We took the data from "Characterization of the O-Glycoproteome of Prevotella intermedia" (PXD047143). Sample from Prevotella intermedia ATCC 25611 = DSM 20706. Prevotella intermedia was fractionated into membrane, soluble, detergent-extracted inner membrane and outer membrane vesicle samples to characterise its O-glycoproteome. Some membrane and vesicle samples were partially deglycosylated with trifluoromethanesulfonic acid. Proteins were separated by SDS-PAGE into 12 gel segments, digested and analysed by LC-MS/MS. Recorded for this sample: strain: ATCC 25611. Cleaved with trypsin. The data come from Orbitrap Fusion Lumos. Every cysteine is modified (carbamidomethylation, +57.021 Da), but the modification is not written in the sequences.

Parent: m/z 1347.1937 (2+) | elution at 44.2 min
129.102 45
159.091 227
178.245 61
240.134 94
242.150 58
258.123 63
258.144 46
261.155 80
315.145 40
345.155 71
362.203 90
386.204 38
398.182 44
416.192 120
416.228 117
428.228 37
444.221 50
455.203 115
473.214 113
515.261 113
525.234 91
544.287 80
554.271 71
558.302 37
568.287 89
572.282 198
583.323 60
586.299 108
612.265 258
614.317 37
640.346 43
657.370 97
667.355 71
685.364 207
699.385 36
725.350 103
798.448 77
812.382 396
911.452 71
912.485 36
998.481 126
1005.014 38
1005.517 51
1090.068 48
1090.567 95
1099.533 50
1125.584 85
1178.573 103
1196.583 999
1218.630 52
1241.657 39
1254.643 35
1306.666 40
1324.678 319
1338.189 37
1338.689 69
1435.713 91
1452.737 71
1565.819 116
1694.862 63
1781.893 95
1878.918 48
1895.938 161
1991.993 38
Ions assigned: 129.102 y1-H2O, 159.091 Imm-W, 240.134 b3-H2O, 242.150 internal LQ, 258.123 internal AW, 258.144 b3, 261.155 y2, 315.145 internal WAG, 345.155 internal SAW, 362.203 y3, 416.192 internal SAWA, 416.228 a4, 428.228 internal WAGI, 444.221 b4, 515.261 b5, 525.234 y4, 544.287 a6, 554.271 b6-H2O, 572.282 b6, 612.265 y5, 657.370 a7, 667.355 b7-H2O, 685.364 b7, 725.350 y6, 798.448 b8, 812.382 y7, 911.452 y8, 912.485 b9, 998.481 y9, 1005.014 y18^2, 1005.517 y18^2 M+1, 1090.068 y20^2, 1090.567 y20^2 M+1, 1099.533 y10, 1125.584 y21^2, 1178.573 y11-H2O, 1196.583 y11, 1218.630 y22^2, 1241.657 b12, 1306.666 y12-H2O, 1324.678 y12, 1338.189 p-H2O^2, 1338.689 p-NH3^2, 1435.713 y13-NH3, 1452.737 y13, 1565.819 y14, 1694.862 y15, 1781.893 y16, 1878.918 y17-NH3, 1895.938 y17, 1991.993 y18-NH3
First choice: VSAWAGIINSELQKPTSVSLSM[Dioxidation]TNK (fairly high)
Modifications: dioxidation on M22 | Molecular formula: C116H193N31O40S | Precursor mass error: -0.5 ppm | Explained intensity: 88% | Bond coverage: 21 of 24 | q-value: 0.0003 | Order not fixed by the main ion series: V1-A3, N24-K25